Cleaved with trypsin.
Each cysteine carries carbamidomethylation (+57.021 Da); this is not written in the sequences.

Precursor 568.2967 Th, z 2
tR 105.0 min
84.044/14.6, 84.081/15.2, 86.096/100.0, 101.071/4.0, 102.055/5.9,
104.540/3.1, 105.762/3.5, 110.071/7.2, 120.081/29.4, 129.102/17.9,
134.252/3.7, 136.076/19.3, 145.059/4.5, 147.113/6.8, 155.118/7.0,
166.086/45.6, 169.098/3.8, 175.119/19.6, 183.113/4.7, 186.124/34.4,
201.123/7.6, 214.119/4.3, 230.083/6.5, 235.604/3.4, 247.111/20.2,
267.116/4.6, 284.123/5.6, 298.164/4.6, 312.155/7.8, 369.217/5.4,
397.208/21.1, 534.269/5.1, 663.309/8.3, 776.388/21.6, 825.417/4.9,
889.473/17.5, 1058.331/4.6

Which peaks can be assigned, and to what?
175.119: y1, 534.269: y4, 663.309: y5, 776.388: y6, 889.473: y7, 247.111: b2, 183.113: b2-CH4SO, 84.044: imm E-H2O, 86.096: imm L/I, 102.055: imm E

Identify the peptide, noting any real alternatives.
VM(+15.99)LIELMDR 0.99